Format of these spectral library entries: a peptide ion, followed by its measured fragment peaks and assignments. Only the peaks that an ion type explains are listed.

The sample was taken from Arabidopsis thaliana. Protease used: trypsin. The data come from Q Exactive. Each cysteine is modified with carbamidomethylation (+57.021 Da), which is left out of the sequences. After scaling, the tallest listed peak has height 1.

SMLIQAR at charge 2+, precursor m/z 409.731
{60.05, 0.095} (a1+);
{86.10, 1.000} (Imm-L/I);
{101.07, 0.028} (Imm-Q);
{104.05, 0.044} (Imm-M);
{112.09, 0.048} (Imm-R-NH3);
{158.09, 0.027} (y1-NH3+);
{175.12, 0.233} (y1+);
{191.08, 0.377} (a2+);
{219.08, 0.153} (b2+);
{242.15, 0.014} (internal IQ);
{246.16, 0.025} (y2+);
{357.19, 0.027} (y3-NH3+);
{374.21, 0.139} (y3+);
{487.30, 0.226} (y4+);
{600.38, 0.315} (y5+)
Match confidence: 99%

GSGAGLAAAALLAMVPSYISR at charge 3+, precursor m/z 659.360
{136.08, 0.091} (Imm-Y);
{175.12, 0.148} (y1+);
{184.07, 0.037} (b3-H2O+);
{185.09, 0.034} (internal PS);
{197.13, 0.020} (internal VP);
{201.12, 0.031} (internal IS);
{214.12, 0.021} (internal AAA);
{245.13, 0.050} (y2-NH3+);
{330.14, 0.069} (b5+);
{348.16, 0.133} (internal PSY);
{361.70, 0.060} (y6++);
{425.21, 0.023} (b6-H2O+);
{496.25, 0.019} (b7-H2O+);
{538.30, 0.067} (y4+);
{567.28, 0.030} (b8-H2O+);
{625.33, 0.135} (y5+);
{638.33, 0.034} (b9-H2O+);
{704.38, 0.049} (y6-H2O+);
{705.36, 0.074} (y6-NH3+);
{709.37, 0.065} (b10-H2O+);
{722.38, 1.000} (y6+);
{727.37, 0.079} (b10+);
{803.44, 0.049} (y7-H2O+);
{821.45, 0.143} (y7+);
{840.46, 0.104} (b11+);
{952.49, 0.156} (y8+);
{1023.53, 0.162} (y9+);
{1136.62, 0.025} (y10+)
Match confidence: 99%

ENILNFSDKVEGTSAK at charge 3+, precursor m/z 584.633
{129.10, 1.000} (y1-H2O+);
{130.09, 0.411} (y1-NH3+);
{147.11, 0.487} (y1+);
{200.14, 0.293} (y2-H2O+);
{201.12, 0.074} (y2-NH3+);
{216.10, 0.078} (a2+);
{218.15, 0.193} (y2+);
{226.08, 0.691} (b2-H2O+);
{228.13, 0.433} (internal NI);
{234.12, 0.450} (internal NF-CO);
{244.09, 0.562} (b2+);
{262.12, 0.122} (internal NF);
{305.18, 0.221} (y3+);
{339.17, 0.292} (b3-H2O+);
{463.25, 0.533} (y5+);
{511.26, 0.196} (y10++);
{574.28, 0.150} (y6-H2O+);
{592.29, 0.779} (y6+);
{641.82, 0.277} (y12++);
{691.36, 0.661} (y7+);
{698.36, 0.217} (y13++);
{819.46, 0.252} (y8+);
{934.49, 0.153} (y9+);
{1021.52, 0.485} (y10+);
{1168.58, 0.037} (y11+)
Match confidence: 99%